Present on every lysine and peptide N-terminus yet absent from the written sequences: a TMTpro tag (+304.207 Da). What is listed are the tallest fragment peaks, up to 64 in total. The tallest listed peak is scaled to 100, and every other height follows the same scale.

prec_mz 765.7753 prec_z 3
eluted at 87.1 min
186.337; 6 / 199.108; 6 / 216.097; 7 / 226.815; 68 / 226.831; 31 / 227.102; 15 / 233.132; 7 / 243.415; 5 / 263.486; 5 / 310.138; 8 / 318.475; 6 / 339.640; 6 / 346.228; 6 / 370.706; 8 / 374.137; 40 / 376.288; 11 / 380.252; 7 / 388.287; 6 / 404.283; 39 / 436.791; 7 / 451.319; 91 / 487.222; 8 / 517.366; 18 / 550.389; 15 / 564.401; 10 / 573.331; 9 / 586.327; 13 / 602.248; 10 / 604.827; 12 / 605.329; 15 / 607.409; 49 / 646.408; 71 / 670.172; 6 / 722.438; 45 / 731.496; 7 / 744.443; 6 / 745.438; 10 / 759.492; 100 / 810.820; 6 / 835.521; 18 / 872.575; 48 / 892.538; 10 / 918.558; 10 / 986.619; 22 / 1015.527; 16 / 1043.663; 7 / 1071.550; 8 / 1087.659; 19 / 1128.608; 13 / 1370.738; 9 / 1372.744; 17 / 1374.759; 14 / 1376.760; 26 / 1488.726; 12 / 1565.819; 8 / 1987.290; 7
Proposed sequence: VLELINTPEM[+15.9949]LN[+0.9840]GVK
How sure: 0.90
Alternatives: VLELINTP[+15.9949]EMLN[+0.9840]GVK, 0.10
The site of the modification is ambiguous.
Modified residues: oxidation on M10 and deamidation on N12
Chemical formula: C90[13C]14H177N19[15N]4O31S
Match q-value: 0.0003
Measured neutral mass: 2294.304 Da
Interpreted peaks under the best match:
| m/z | ion |
|---|---|
| 199.108 | int(TP) |
| 216.097 | int(NT) |
| 227.102 | int(PE) |
| 374.137 | int(PEM[+15.9949]) |
| 376.288 | a1+ |
| 404.283 | b1+ |
| 451.319 | y1+ |
| 487.222 | int(PEM[+15.9949]L) |
| 517.366 | b2+ |
| 550.389 | y2+ |
| 602.248 | int(PEM[+15.9949]LN[+0.9840]) |
| 604.827 | y8++ |
| 605.329 | y8++ isotope |
| 607.409 | y3+ |
| 646.408 | b3+ |
| 722.438 | y4+ |
| 731.496 | a4+ |
| 744.443 | precursor-CH4SO+++ |
| 759.492 | b4+ |
| 835.521 | y5+ |
| 872.575 | b5+ |
| 918.558 | y6-CH4SO+ |
| 986.619 | b6+ |
| 1087.659 | b7+ |

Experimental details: Enzyme used for proteolysis: trypsin. Instrument: Orbitrap Fusion Lumos.